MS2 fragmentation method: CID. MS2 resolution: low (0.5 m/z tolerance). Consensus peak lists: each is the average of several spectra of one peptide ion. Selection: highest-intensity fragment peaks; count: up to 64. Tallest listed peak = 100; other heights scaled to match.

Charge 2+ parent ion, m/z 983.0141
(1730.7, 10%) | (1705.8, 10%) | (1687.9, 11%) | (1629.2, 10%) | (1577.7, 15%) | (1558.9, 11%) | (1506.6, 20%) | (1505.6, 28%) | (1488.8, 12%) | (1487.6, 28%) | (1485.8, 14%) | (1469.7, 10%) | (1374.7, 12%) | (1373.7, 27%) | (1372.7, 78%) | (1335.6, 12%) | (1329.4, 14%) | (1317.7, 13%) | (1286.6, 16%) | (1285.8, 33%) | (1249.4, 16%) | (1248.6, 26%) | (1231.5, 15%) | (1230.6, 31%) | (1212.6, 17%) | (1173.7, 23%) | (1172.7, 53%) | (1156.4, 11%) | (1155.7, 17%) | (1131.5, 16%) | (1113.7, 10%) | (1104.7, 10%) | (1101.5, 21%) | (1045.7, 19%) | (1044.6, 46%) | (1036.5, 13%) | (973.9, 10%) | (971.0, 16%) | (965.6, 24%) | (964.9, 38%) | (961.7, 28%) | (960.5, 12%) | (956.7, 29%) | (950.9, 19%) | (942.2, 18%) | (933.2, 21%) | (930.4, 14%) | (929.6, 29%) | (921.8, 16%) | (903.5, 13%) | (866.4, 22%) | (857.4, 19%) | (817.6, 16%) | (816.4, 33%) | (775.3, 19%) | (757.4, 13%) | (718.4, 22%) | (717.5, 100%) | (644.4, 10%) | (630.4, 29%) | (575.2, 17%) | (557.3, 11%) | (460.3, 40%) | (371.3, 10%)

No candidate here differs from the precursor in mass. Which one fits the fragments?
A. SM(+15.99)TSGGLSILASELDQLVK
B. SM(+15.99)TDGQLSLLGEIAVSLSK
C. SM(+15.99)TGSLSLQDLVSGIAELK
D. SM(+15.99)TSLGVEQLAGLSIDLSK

Answer: C
The number of matched b and y ions is 3 for A, 6 for B, 18 for C and 6 for D.

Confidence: high
Peak identities:
717.5	y_7
1372.7	y_13
1172.7	y_11
1044.6	y_10
460.3	y_4
1285.8	y_12
816.4	y_8
1230.6	b_12-18
630.4	y_6
929.6	y_9
1373.7	y_13 M+1
1248.6	b_12
1173.7	y_11 M+1
718.4	y_7 M+1
1045.7	y_10 M+1
775.3	b_8-18
575.2	b_6-18
1131.5	b_11-18
1249.4	b_12 M+1
817.6	y_8 M+1
1231.5	b_12-18 M+1
1485.8	y_14
930.4	y_9 M+1
1317.7	b_13-18
903.5	b_9-18
1036.5	b_10
1335.6	b_13
1687.9	b_17-18
1705.8	b_17
371.3	y_3-18
973.9	p-18^2